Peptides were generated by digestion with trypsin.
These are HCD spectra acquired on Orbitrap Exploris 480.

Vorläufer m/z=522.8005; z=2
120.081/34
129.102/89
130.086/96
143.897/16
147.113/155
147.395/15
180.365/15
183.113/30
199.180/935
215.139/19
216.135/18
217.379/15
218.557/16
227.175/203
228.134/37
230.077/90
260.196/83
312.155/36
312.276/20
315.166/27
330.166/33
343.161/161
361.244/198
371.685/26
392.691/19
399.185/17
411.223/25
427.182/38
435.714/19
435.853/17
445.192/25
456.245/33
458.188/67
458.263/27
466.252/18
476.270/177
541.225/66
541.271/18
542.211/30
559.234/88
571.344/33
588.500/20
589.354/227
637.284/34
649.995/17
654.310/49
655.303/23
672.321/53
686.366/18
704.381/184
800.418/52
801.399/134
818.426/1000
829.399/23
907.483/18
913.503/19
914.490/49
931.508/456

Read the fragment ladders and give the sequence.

A precursor at m/z 522.8005 with charge 2+ means a neutral mass of 1043.586 Da.

y ladder, read from the C-terminal end, beginning with water plus a proton (19.018):
y1 147.113: +128.095 = K
y2 260.196: +113.083 = L/I
y3 361.244: +101.048 = T
y4 476.270: +115.026 = D
y5 589.354: +113.084 = L/I
y6 704.381: +115.027 = D
y7 818.426: +114.045 = N
y8 931.508: +113.082 = L/I
Remaining mass between the last y ion and MH+: 113.09 = L/I

b-ion series, N-terminus onward, starting at 1.007 (a proton):
b2 227.175: +226.168 = perhaps L/I + L/I
b4 456.245: +229.070 = maybe D + N; order not shown

For the matched peptide, ILNDIDTLK, the calculated mass is 1043.586 Da. The mass differences alone cannot distinguish L from I.

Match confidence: near certain, 99%
Labelled peaks:
129.10 y1-H2O
130.09 y1-NH3
147.11 y1
199.18 a2
215.14 internal TL
227.18 b2
228.13 internal LN
230.08 internal ND
260.20 y2
312.16 internal IDT-H2O
330.17 internal IDT
343.16 internal LND
361.24 y3
445.19 internal DIDT
456.25 b4
458.19 internal NDID
458.26 y4-H2O
476.27 y4
571.34 y5-H2O
589.35 y5
686.37 y6-H2O
704.38 y6
800.42 y7-H2O
801.40 y7-NH3
818.43 y7
913.50 y8-H2O
931.51 y8